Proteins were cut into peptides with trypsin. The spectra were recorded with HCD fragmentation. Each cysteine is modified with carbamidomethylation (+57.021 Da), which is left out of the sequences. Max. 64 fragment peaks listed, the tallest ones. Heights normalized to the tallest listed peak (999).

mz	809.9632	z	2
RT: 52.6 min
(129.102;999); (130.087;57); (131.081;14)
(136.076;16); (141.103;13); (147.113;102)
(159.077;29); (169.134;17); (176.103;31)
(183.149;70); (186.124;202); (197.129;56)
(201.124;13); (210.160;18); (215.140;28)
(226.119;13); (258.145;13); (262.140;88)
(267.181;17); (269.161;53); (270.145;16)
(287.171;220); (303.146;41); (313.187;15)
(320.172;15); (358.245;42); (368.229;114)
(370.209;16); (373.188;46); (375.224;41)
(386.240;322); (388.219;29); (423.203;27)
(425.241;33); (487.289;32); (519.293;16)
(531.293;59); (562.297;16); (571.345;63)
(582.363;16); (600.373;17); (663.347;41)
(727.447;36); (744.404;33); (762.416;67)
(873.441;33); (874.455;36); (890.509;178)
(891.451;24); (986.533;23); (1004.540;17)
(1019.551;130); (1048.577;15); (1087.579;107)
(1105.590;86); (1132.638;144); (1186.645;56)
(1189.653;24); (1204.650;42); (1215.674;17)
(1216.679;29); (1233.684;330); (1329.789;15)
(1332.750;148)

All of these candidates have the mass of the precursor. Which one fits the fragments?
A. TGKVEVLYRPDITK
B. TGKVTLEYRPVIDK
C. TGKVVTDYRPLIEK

The answer is B. Matched b and y ions: 8 for A, 16 for B and 6 for C.

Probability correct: 0.99
Ion assignments: 129.102 [y1-H2O], 130.087 [y1-NH3], 131.081 [a2], 136.076 [Imm-Y], 147.113 [y1], 159.077 [b2], 169.134 [internal-PV-CO], 186.124 [internal-GK], 197.129 [internal-PV], 201.124 [internal-VT], 215.140 [internal-TL], 262.140 [y2], 269.161 [b3-H2O], 270.145 [b3-NH3], 287.171 [b3], 320.172 [internal-YR], 358.245 [a4], 368.229 [b4-H2O], 375.224 [y3], 386.240 [b4], 425.241 [internal-PVID], 487.289 [b5], 562.297 [internal-LEYR], 571.345 [y5], 582.363 [b6-H2O], 600.373 [b6], 727.447 [y6], 890.509 [y7], 1019.551 [y8], 1048.577 [b9], 1132.638 [y9], 1215.674 [y10-H2O], 1233.684 [y10], 1332.750 [y11]